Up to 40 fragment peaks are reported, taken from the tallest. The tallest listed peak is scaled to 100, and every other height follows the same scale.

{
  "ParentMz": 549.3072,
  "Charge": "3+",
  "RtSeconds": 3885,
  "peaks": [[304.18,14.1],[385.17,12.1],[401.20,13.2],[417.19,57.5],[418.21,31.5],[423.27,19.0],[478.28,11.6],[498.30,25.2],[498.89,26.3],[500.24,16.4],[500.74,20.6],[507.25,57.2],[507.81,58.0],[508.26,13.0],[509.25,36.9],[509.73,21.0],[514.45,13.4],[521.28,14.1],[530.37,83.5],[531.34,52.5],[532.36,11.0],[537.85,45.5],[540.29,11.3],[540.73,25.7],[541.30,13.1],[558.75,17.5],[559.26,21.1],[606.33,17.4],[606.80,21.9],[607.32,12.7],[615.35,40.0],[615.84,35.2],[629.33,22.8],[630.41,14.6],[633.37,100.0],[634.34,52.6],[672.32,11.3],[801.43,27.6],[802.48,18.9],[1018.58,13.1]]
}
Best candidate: (+304.21)-LTNPDGDVIIER 99%
Monoisotopic mass: 1644.9007 Da; Precursor mass error: -0.6 ppm; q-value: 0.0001; Protein: XoxI (KY5_0079, A0A291Q0S4); Protein positions: 48-59; Protein's organism: Streptomyces formicae; Measured neutral mass: 1644.900 Da
Ion assignments: y2 (304.18) | y7²⁺ (401.20) | y3 (417.19) | y9-H2O²⁺ (498.30) | b7-H2O²⁺ (500.24) | y9²⁺ (507.25) | b7²⁺ (509.25) | y4 (530.37) | b8²⁺ (559.26) | y5 (629.33) | b3 (633.37) | b3 13C (634.34) | b10²⁺ (672.32) | y7 (801.43)

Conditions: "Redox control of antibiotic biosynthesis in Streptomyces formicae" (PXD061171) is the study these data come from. The sample was prepared from Streptomyces formicae. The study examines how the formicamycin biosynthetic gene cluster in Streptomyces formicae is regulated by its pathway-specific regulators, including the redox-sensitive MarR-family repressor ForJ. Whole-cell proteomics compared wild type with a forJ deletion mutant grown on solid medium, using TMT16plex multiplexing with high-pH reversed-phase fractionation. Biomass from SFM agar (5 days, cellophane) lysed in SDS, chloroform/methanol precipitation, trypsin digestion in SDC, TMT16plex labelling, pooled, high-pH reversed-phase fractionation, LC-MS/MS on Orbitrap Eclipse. Sample conditions: material: whole-cell biomass; medium: SFM agar; time: 5 days growth. Enzymatic digestion was performed using trypsin. MS instrument: Orbitrap Eclipse | fragmentation: CID. The fragment scans are low resolution (about ±0.5 m/z).